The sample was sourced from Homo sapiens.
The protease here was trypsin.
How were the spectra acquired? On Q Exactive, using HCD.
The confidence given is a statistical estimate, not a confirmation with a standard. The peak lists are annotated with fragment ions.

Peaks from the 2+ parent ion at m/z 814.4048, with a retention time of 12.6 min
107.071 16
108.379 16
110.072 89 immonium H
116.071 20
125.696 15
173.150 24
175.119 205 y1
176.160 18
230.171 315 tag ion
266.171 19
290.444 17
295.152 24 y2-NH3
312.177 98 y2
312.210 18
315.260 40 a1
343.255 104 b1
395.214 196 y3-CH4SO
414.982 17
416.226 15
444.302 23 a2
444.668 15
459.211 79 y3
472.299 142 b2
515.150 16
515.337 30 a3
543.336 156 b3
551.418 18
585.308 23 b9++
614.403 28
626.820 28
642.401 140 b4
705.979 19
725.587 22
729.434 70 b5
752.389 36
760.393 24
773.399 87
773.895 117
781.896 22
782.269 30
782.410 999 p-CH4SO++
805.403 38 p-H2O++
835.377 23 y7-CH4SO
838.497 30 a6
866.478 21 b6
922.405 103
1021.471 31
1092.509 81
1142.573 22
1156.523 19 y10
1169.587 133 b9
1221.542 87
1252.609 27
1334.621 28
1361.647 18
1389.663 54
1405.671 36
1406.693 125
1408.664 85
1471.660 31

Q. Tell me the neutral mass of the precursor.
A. Using (m/z − 1.00728) × 2, the mass is 1626.795 Da.

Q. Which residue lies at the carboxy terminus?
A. R (arginine).

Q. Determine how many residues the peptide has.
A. It has 12 residues.

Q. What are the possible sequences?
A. [TMT6plex]-LEAVSHTSDM[Oxidation]HR 90%

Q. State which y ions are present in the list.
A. y1, y2, y3 and y10.